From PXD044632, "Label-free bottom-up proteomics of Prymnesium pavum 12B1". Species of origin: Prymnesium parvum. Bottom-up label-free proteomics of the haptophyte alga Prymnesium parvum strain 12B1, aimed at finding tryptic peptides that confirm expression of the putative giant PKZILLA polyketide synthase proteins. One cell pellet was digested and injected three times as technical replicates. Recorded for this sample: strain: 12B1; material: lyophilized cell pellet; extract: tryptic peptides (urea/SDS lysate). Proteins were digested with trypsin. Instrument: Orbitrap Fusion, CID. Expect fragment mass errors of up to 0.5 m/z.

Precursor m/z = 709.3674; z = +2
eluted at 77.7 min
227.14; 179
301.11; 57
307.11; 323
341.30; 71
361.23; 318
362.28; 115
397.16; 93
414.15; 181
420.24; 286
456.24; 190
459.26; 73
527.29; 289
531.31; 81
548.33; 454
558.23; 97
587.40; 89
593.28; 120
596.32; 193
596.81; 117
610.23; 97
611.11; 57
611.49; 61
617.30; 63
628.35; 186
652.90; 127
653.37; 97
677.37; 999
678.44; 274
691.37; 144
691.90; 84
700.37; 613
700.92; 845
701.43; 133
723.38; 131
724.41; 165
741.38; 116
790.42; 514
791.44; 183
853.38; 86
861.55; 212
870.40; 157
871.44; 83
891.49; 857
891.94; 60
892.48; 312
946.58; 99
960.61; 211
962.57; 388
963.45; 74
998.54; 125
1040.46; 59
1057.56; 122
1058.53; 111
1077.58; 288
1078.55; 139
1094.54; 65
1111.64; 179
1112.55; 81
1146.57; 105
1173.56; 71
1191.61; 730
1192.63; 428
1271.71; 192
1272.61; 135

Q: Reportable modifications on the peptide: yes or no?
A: Yes; carbamidomethylation on C11.

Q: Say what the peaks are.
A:
  307.11 y2 +C[Carbamidomethyl]K
  420.24 y3 +L
  548.33 y4 +Q
  677.37 y5 +E
  790.42 y6 +I
  891.49 y7 +T
  962.57 y8 +A
  1077.58 y9 +D
  1191.61 y10 +N
  596.32 y10^2
  652.90 y11^2 +L
  227.14 b2 +IL
  341.30 b3 +N
  456.24 b4 +D
  527.29 b5 +A
  628.35 b6 +T
  741.38 b7 +I
  870.40 b8 +E
  998.54 b9 +Q
  1111.64 b10 +L
  1271.71 b11 +C[Carbamidomethyl]
  531.31 y4-NH3
  1173.56 y10-H2O
  611.49 b6-NH3
  723.38 b7-H2O
  724.41 b7-NH3
  853.38 b8-NH3
  1094.54 b10-NH3
  700.37 precursor-H2O^2
  678.44 y5 isotope
  791.44 y6 isotope
  871.44 b8 isotope
  963.45 y8 isotope
  1078.55 y9 isotope
  1112.55 b10 isotope
  1192.63 y10 isotope
  1272.61 b11 isotope

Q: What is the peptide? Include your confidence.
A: ILNDATIEQLC[Carbamidomethyl]K - 99%

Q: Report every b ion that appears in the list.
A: b2, b3, b4, b5, b6, b7, b8, b9, b10 and b11.